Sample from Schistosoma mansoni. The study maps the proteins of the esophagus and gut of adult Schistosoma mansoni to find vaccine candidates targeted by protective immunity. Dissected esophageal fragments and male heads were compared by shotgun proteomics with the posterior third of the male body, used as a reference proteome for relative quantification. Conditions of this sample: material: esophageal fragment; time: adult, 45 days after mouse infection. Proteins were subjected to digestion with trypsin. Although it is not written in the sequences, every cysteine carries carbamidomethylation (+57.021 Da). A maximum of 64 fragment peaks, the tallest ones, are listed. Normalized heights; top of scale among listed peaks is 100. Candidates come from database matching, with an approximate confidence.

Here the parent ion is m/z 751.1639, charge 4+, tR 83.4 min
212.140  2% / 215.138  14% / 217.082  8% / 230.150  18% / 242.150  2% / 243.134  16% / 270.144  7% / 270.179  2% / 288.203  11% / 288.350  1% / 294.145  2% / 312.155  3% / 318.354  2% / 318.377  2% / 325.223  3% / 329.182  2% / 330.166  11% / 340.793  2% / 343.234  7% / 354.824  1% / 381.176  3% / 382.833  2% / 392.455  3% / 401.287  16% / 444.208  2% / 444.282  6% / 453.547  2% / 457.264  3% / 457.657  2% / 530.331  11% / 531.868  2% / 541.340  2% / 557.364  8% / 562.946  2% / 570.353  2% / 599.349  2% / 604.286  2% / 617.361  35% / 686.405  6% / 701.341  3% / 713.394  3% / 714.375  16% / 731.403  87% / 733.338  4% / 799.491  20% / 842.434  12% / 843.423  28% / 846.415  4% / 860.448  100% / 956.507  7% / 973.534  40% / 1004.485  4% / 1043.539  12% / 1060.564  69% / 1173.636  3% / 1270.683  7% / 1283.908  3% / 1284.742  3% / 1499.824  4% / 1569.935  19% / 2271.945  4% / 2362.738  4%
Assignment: TKLTLEIKDLQSEIESLSLENSELIR (99%)
Mods: none
Precursor error: +1.1 ppm
Cleavages seen: 16 of 25
Measured neutral mass: 3000.626 Da
Interpreted peaks: b2-H2O = 212.140; internal LT = 215.138; internal SE = 217.082; b2 = 230.150; internal LQ = 242.150; internal LE = 243.134; b5-H2O(2+) = 270.179; y2 = 288.203; internal SEI-H2O = 312.155; b3-H2O = 325.223; internal LQS = 329.182; internal SEI = 330.166; b3 = 343.234; y3 = 401.287; internal DLQS = 444.208; b4 = 444.282; internal LTLE = 457.264; y4 = 530.331; b5 = 557.364; y5-H2O = 599.349; y5 = 617.361; b6 = 686.405; y6-H2O = 713.394; y6-NH3 = 714.375; y6 = 731.403; b7 = 799.491; y7-H2O = 842.434; y7-NH3 = 843.423; y7 = 860.448; y8-NH3 = 956.507; y8 = 973.534; y9-NH3 = 1043.539; y9 = 1060.564; y10 = 1173.636; y22-H2O(2+) = 1270.683; b13 = 1499.824